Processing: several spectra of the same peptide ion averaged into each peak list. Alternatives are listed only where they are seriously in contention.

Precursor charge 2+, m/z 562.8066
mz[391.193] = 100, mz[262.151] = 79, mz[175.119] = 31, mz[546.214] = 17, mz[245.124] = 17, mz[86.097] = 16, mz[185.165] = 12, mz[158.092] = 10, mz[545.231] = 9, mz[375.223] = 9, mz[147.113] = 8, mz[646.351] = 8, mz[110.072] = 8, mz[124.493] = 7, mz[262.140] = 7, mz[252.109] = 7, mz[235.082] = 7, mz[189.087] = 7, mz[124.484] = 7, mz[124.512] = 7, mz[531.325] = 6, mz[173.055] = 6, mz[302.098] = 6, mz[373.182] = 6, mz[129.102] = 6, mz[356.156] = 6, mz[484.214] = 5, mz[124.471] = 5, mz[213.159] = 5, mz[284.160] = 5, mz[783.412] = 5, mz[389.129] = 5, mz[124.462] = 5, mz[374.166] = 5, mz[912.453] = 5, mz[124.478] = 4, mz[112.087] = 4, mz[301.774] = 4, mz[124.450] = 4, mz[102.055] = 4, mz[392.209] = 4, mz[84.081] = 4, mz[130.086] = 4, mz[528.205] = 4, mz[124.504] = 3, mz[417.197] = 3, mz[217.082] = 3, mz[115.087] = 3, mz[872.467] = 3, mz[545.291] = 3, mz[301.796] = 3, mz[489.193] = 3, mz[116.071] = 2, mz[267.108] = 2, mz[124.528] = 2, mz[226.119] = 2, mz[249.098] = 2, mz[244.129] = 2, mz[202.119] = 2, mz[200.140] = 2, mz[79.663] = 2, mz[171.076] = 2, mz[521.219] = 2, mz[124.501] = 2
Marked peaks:
- y1, 175.12
- y5, 531.33
- y6, 646.35
- y7, 783.41
- y7 2+, 392.21
- y8, 912.45
- b2, 213.16
- y1-NH3, 158.09
- a2, 185.17
- int. SGV-H2O, 226.12
- int. SGV, 244.13
- immonium L/I, 86.10
- immonium E, 102.06
- immonium H, 110.07
- immonium R-NH3, 112.09
Putative peptide: LVEHDSGVIR
Conf.: confident, 99%
Other candidates: nothing close
Mods: none
Formula: C48H81N15O16
Calculated monoisotopic mass: 1123.5986 Da
Explained intensity: 23%
Bond coverage: 5 of 9
Order taken from the database: L1-V2, S6-I9

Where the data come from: Sample species: Escherichia coli. Fragmentation method: HCD.